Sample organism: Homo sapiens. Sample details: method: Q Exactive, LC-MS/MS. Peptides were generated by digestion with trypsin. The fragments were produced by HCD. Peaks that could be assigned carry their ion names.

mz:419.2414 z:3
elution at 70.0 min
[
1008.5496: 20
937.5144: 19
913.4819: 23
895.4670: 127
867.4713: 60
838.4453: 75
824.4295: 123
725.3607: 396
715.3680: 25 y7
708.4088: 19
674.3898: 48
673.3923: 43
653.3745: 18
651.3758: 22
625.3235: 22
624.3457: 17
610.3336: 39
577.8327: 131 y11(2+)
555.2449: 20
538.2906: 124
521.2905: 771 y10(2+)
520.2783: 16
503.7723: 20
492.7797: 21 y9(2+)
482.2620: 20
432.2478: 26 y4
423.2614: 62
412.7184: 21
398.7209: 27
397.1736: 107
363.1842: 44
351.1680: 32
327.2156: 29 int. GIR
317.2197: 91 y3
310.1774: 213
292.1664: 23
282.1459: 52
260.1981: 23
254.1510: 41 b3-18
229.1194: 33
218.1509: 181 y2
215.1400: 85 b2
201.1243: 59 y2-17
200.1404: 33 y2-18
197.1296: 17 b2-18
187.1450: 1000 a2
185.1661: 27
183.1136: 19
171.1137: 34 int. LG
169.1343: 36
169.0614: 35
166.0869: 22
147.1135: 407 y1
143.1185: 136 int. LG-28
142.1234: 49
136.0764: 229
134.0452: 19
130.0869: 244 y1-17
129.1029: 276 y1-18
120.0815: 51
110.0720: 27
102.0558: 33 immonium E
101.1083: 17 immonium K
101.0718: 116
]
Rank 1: TLGIRGPEDVAK
Probability: 99%
Calculated mass: 1254.6932 Da
Species: Homo sapiens
Measured neutral mass: 1254.702 Da
Residues the ladder does not order: I4-R5, G6-E8